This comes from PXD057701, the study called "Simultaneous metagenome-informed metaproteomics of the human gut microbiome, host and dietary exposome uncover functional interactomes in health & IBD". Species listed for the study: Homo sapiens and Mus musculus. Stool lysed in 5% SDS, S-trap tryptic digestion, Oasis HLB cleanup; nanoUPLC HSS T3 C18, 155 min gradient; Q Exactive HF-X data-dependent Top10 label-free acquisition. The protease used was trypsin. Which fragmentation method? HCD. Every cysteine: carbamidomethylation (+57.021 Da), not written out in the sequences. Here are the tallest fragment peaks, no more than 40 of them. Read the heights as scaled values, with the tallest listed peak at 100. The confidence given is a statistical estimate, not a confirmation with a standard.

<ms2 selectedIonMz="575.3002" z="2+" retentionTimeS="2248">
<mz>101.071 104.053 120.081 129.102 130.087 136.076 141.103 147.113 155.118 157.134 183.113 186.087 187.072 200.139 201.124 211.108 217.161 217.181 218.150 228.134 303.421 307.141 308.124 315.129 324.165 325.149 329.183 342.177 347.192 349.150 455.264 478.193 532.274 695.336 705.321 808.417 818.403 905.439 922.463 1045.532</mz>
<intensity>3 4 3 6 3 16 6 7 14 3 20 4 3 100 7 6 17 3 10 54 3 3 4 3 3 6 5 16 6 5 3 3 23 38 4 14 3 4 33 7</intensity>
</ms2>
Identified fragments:
147.113	y1
218.150	y2
347.192	y3
532.274	y5
695.336	y6
808.417	y7
922.463	y8
228.134	b2
342.177	b3
455.264	b4
129.102	y1-H2O
130.087	y1-NH3
201.124	y2-NH3
329.183	y3-H2O
905.439	y8-NH3
211.108	b2-NH3
324.165	b3-H2O
325.149	b3-NH3
200.139	a2
186.087	GQ internal
315.129	GQE internal
349.150	YGQ internal
478.193	YGQE internal
101.071	imm. Q
136.076	imm. Y
Best candidate: NLNIYGQEAK, confident, 99%
Modifications: none | Elemental formula: C50H80N14O17 | Calculated monoisotopic mass: 1148.5826 Da | Mass error: +2.8 ppm | Matched intensity: 80% | Bond coverage: 7 of 9 | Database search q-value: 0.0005 | From protein: Cadherin-related family member 2 (Cdhr2, E9Q7P9) | Organism: Mus musculus | Stretches of unproven order: N1-L2, G6-Q7